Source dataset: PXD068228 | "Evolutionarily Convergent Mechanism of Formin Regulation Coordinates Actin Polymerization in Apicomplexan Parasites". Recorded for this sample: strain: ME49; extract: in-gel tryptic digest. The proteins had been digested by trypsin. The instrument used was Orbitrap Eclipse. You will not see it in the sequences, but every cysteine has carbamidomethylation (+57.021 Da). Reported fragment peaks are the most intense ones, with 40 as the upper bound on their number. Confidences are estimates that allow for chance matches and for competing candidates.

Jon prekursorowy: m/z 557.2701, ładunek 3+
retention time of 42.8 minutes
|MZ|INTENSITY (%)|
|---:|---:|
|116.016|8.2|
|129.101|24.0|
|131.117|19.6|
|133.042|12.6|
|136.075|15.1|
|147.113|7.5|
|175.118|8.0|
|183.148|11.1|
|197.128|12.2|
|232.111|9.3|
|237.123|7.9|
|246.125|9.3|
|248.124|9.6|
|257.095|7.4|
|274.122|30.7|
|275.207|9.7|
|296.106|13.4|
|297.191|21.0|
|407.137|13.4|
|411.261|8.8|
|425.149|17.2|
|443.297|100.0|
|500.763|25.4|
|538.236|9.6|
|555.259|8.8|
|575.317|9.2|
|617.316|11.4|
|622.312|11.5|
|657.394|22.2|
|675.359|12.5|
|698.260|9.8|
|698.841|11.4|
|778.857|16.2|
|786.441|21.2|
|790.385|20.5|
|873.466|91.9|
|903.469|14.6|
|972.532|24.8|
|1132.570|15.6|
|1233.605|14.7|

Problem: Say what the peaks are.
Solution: 147.113 = y1; 275.207 = y2; 443.297 = y4; 657.394 = y6; 786.441 = y7; 873.466 = y8; 972.532 = y9; 1132.570 = y10; 1233.605 = y11; 617.316 = y11^2+; 698.841 = y12^2+; 778.857 = y13^2+; 274.122 = b2; 538.236 = b4; 698.260 = b5; 129.101 = y1-H2O; 246.125 = a2; 297.191 = internal PAK; 407.137 = internal CYT-H2O; 425.149 = internal CYT; 133.042 = imm C(cam); 136.075 = imm Y

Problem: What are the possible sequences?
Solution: LCYTCVSEVDPAKK
Posterior probability: 0.99

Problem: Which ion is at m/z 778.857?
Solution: At m/z 778.857: y13^2+, corresponding to the last 13 residues (CYTCVSEVDPAKK), charge 2+.

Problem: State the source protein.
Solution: SAG-related sequence SRS44 (SRS44, S8EZL1), residues 1386 to 1399.

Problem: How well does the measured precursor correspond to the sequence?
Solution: The m/z should be 557.2690 in theory, so the error is +2.0 ppm.

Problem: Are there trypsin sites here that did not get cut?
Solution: 1 skipped, after K13.